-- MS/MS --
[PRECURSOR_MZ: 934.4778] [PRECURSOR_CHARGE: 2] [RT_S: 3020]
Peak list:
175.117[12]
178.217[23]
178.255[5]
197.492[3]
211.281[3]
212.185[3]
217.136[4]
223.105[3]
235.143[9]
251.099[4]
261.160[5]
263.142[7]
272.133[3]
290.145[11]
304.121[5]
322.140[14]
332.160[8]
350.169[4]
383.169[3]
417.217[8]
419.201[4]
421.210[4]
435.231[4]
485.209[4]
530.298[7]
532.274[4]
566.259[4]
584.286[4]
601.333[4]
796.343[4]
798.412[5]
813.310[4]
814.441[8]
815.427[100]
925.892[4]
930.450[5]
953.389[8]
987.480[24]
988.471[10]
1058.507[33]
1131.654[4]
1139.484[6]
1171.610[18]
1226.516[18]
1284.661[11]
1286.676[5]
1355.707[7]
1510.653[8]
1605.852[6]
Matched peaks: 175.117 [y1]; 235.143 [a2]; 251.099 [int(SY)]; 263.142 [b2]; 272.133 [y2-H2O]; 290.145 [y2]; 322.140 [int(SYA)]; 332.160 [b3-H2O]; 350.169 [b3]; 421.210 [int(VSYA)]; 532.274 [y4]; 566.259 [b5-H2O]; 798.412 [y7-NH3]; 815.427 [y7]; 930.450 [y8]; 987.480 [y9]; 1058.507 [y10]; 1171.610 [y11]; 1284.661 [y12]; 1355.707 [y13]
Call: YVSYALLAGDPSVLEDR
Assignment confidence: very high
Modifications: none
Mass error: +2.5 ppm
Explained intensity: 62%
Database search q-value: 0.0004
Residues whose order the peaks leave open: Y1-V2, P11-V13, L14-E15

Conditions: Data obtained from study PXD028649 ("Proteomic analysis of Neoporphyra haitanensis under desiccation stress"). Sample origin: Pyropia haitanensis. Sample details: material: thalli; treatment: hydrated (control). Proteolysis: trypsin. The peptide ions were fragmented by HCD; the mass spectrometer was Orbitrap Fusion Lumos.